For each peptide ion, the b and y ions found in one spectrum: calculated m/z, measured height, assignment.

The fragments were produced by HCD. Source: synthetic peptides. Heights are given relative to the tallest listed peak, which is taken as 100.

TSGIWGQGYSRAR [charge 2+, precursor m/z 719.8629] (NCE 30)
175.1190 (100) (y1)
189.0870 (14) (b2)
246.1084 (77) (b3)
246.1561 (16) (y2)
359.1925 (45) (b4)
447.7307 (16) (y8^2)
540.7703 (69) (y9^2)
545.2719 (21) (b5)
597.3123 (13) (y10^2)
602.2933 (10) (b6)
625.8231 (43) (y11^2)
669.3391 (29) (y12^2)
709.3740 (20) (y6)
894.4540 (64) (y8)
1080.5333 (34) (y9)
1193.5698 (12) (b11)
1264.6069 (20) (b12)

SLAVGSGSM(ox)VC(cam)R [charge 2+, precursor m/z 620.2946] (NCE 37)
175.1190 (11) (y1)
201.1234 (100) (b2)
272.1605 (67) (b3)
335.1496 (7) (y2)
406.6731 (1) (y7^2)
434.2180 (6) (y3)
581.2534 (2) (y4)
668.2855 (5) (y5)
725.3069 (11) (y6)
806.3713 (15) (b9)
812.3389 (12) (y7)
869.3604 (51) (y8)
905.4397 (6) (b10)
968.4288 (12) (y9)
1039.4659 (9) (y10)

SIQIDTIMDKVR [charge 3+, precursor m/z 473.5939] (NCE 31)
175.1190 (43) (y1)
201.1234 (70) (b2)
274.1874 (9) (y2)
324.6785 (9) (y5^2)
329.1819 (17) (b3)
381.2206 (15) (y6^2)
402.2823 (37) (y3)
431.7444 (37) (y7^2)
489.2579 (54) (y8^2)
517.3093 (41) (y4)
545.7999 (44) (y9^2)
609.8292 (35) (y10^2)
648.3497 (100) (y5)
761.4338 (31) (y6)
862.4815 (24) (y7)
977.5084 (65) (y8)
1090.5925 (4) (y9)

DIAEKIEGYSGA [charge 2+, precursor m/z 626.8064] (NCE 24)
147.0764 (55) (y2)
229.1183 (74) (b2)
234.1084 (86) (y3)
300.1554 (24) (b3)
397.1718 (7) (y4)
429.1980 (14) (b4)
454.1932 (20) (y5)
510.2558 (7) (b9^2)
512.7509 (13) (y10^2)
553.7719 (10) (b10^2)
557.2930 (6) (b5)
569.2930 (2) (y11^2)
582.2826 (5) (b11^2)
583.2358 (13) (y6)
670.3770 (19) (b6)
696.3199 (5) (y7)
799.4196 (36) (b7)
824.4149 (18) (y8)
856.4411 (16) (b8)
953.4575 (27) (y9)
1019.5044 (44) (b9)
1024.4945 (100) (y10)
1106.5364 (21) (b10)
1163.5579 (3) (b11)

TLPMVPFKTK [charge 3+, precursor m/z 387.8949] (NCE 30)
147.1128 (11) (y1)
215.1390 (25) (b2)
248.1605 (15) (y2)
310.6920 (9) (y5^2)
360.2262 (2) (y6^2)
376.2554 (18) (y3)
474.2728 (29) (y8^2)
523.3239 (8) (y4)
620.3766 (100) (y5)
719.4450 (34) (y6)
850.4855 (16) (y7)

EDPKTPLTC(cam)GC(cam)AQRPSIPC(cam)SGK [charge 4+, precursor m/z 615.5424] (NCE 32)
147.1128 (22) (y1)
204.1343 (10) (y2)
245.0768 (11) (b2)
274.6285 (5) (y5^2)
291.1663 (13) (y3)
451.1969 (9) (y4)
526.5709 (12) (y14^3)
548.2497 (78) (y5)
560.2535 (7) (y15^3)
565.2928 (10) (y10^2)
571.2722 (7) (b5)
600.8113 (27) (y11^2)
630.2991 (5) (y17^3)
661.3338 (7) (y6)
680.8267 (19) (y12^2)
709.3374 (100) (y13^2)
739.0309 (6) (y20^3)
789.3527 (70) (y14^2)
839.8765 (56) (y15^2)
845.4186 (16) (y8)
896.4186 (8) (y16^2)
944.9449 (33) (y17^2)
995.4688 (11) (y18^2)
1001.5197 (5) (y9)

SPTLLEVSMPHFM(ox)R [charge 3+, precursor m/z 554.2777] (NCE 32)
175.1190 (6) (y1)
185.0921 (29) (b2)
235.1150 (5) (y3^2)
286.1397 (22) (b3)
303.6445 (10) (y4^2)
322.1544 (5) (y2)
352.1709 (48) (y5^2)
399.2238 (12) (b4)
417.6911 (9) (y6^2)
461.2071 (17) (y7^2)
469.2228 (16) (y3)
510.7413 (25) (y8^2)
512.3079 (7) (b5)
575.2626 (26) (y9^2)
606.2817 (11) (y4)
631.8046 (32) (y10^2)
641.3505 (7) (b6)
688.3467 (14) (y11^2)
703.3344 (100) (y5)
738.8705 (9) (y12^2)
740.4189 (4) (b7)
743.8571 (2) (b13^2)
827.4509 (2) (b8)
834.3749 (14) (y6)
921.4070 (46) (y7)
1020.4753 (19) (y8)
1149.5179 (12) (y9)
1262.6021 (4) (y10)

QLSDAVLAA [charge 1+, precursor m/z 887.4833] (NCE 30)
242.1499 (76) (b2)
444.2089 (31) (b4)
515.2460 (100) (b5)
614.3144 (92) (b6)
727.3985 (31) (b7)
798.4356 (25) (b8)